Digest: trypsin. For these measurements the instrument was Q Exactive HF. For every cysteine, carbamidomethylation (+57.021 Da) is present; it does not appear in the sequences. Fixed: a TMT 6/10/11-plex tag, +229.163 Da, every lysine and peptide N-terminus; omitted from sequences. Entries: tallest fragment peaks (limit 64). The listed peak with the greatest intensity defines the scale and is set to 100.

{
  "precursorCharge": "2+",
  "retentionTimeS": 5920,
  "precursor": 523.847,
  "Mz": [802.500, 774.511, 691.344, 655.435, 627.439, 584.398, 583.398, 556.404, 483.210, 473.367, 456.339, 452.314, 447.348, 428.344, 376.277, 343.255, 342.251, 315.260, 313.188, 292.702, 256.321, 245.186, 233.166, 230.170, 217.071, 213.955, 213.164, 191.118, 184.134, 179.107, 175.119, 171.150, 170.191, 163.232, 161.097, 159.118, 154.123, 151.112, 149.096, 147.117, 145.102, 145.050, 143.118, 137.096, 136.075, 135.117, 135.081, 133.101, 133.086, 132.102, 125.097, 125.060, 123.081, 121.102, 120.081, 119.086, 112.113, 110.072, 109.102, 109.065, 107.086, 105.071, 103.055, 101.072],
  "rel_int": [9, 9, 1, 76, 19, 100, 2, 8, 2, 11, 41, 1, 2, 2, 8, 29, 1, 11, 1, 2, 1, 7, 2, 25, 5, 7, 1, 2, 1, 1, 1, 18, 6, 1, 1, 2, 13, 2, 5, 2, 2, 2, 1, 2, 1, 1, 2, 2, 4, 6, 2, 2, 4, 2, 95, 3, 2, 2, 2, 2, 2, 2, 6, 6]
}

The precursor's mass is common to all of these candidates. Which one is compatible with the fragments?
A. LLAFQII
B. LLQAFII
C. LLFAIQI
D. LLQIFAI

B
Matched b and y ion counts: 5 for A, 7 for B, 3 for C and 4 for D.

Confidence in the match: 0.95
Identified fragments:
584.398: b(3)
120.081: immonium F
655.435: b(4)
456.339: b(2)
343.255: b(1)
230.170: whole tag
627.439: a(4)
315.260: a(1)
802.500: b(5)
774.511: a(5)
556.404: a(3)
245.186: y(2)
101.072: immonium Q
132.102: y(1)
428.344: a(2)
313.188: int. LQA